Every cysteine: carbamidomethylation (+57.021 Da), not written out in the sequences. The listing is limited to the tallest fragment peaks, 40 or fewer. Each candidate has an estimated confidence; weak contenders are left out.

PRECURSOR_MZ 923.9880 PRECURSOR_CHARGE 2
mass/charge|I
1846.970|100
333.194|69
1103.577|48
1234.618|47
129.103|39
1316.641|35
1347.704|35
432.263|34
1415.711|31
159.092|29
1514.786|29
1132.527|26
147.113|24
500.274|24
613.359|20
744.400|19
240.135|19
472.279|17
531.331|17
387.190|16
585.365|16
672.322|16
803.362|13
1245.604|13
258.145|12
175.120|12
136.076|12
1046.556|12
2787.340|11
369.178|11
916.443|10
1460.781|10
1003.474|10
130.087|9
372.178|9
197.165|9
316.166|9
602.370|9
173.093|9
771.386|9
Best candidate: KEEILMGSDELAVVWK (99%)
Error: +3.7 ppm | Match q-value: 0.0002 | Species: Streptomyces rimosus | Observed mass: 1845.961 Da
Labelled peaks:
- p, 1846.970
- y2, 333.194
- y10, 1103.577
- y11, 1234.618
- y1-H2O, 129.103
- b12, 1316.641
- y12, 1347.704
- y3, 432.263
- b13, 1415.711
- immonium W, 159.092
- b14, 1514.786
- b10, 1132.527
- y1, 147.113
- b4, 500.274
- b5, 613.359
- b6, 744.400
- b2-H2O, 240.135
- a4, 472.279
- y4, 531.331
- b3, 387.190
- a5, 585.365
- b11, 1245.604
- b2, 258.145
- y9, 1046.556
- b3-H2O, 369.178
- y13, 1460.781
- b9, 1003.474
- y1-NH3, 130.087
- EEI internal, 372.178
- y2-NH3, 316.166
- y5, 602.370

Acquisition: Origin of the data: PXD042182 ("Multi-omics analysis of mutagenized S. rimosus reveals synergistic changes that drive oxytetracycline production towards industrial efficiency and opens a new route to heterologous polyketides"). The material is from Streptomyces rimosus subsp. rimosus. The proteins underwent trypsin digestion. Data were collected on Q Exactive HF. Fragment m/z values are singly charged equivalents where a charge could be assigned, and as recorded otherwise.